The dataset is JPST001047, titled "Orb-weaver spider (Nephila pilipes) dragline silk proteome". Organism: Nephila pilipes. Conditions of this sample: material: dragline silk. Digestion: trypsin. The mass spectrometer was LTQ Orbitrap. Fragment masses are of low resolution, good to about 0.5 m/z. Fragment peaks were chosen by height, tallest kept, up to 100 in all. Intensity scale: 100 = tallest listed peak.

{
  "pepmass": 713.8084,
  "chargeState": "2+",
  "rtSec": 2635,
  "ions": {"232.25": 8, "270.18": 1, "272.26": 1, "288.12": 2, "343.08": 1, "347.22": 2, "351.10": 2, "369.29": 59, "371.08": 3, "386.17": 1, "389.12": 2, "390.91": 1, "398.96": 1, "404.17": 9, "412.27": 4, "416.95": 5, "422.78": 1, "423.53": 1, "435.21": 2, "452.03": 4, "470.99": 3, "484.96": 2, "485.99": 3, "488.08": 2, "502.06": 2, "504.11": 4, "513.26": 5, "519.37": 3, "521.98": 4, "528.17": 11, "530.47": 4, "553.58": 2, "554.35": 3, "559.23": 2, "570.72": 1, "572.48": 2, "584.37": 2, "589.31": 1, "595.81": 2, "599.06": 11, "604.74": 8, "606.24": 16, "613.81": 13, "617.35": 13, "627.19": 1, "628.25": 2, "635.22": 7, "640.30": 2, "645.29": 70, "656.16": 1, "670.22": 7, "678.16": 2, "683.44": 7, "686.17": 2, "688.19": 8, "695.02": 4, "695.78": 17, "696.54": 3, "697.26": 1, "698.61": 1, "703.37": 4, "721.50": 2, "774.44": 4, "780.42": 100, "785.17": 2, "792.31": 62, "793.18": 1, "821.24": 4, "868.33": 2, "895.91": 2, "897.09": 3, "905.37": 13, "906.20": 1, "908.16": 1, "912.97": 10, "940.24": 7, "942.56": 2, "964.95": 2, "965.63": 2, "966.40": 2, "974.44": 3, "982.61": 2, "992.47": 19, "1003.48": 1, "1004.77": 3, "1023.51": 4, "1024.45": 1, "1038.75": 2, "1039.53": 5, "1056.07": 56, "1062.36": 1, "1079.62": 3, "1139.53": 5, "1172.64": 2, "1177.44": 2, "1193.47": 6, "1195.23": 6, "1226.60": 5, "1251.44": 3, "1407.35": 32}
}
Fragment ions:
* 792.31 = y_8
* 992.47 = y_10
* 606.24 = y_6
* 617.35 = b_6-H2O
* 905.37 = y_9
* 613.81 = y_12^2+
* 404.17 = y_4
* 604.74 = y_12-H2O^2+
* 232.25 = y_2
* 635.22 = b_6
* 1139.53 = y_11
* 1226.60 = y_12
* 1023.51 = b_10
* 504.11 = b_5-H2O
* 821.24 = b_8
* 974.44 = y_10-H2O
* 906.20 = y_9 iso1
* 1024.45 = b_10 iso1
* 793.18 = y_8 iso1
Candidate: AESFSIAN(+0.98)SDGN(+0.98)GR (almost certain)
Mods: deamidation on N8 and deamidation on N12 | Molecular formula: C57H87N17O26 | Monoisotopic mass: 1425.6008 Da | Backbone bonds with an ion: 8 of 13 | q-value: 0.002 | From protein: Uncharacterized protein (NPIL_72661, A0A8X6MMH5) | Neutral mass: 1425.602 Da | Stretches of unproven order: A1-E2, A7-N8, S9-D10, G11-N12, G13-R14